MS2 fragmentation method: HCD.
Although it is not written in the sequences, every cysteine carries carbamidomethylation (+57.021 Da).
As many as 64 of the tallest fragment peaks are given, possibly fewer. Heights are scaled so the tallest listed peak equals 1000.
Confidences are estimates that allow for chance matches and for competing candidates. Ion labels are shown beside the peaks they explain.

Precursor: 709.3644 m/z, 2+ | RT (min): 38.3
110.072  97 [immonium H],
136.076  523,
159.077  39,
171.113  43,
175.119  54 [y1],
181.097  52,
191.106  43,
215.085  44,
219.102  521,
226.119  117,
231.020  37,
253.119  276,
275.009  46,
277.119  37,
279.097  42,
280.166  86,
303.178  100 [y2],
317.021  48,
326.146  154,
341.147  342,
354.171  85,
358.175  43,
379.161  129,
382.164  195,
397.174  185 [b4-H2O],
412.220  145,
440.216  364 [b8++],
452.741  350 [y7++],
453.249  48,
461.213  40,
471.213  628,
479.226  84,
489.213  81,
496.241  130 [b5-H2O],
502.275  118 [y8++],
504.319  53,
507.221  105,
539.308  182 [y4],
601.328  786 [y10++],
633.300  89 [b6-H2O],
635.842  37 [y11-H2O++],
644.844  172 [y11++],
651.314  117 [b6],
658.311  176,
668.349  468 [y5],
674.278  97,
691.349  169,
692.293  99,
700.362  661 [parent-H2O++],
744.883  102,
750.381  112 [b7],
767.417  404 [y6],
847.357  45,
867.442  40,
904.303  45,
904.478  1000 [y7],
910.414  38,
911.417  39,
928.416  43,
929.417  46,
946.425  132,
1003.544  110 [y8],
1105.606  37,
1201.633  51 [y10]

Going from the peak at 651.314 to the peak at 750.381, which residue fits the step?
The observed gap, 99.067, agrees with the residue mass of valine (V), 99.068.

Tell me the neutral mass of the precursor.
Using (m/z − 1.00728) × 2, the mass is 1416.714 Da.

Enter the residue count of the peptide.
It contains 12 residues.

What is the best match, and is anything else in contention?
ESPTVHVEVHQR (confidence 0.99)

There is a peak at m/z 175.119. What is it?
Peak m/z 175.119 -> y1: the last residue (R), charge 1+.

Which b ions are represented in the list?
b6, b7 and b8.

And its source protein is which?
Pachytene checkpoint protein 2 homolog (TRIP13, Q15645), residues 17 to 28.

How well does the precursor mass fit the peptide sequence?
m/z calculated: 709.3628. Resulting error: +2.3 ppm.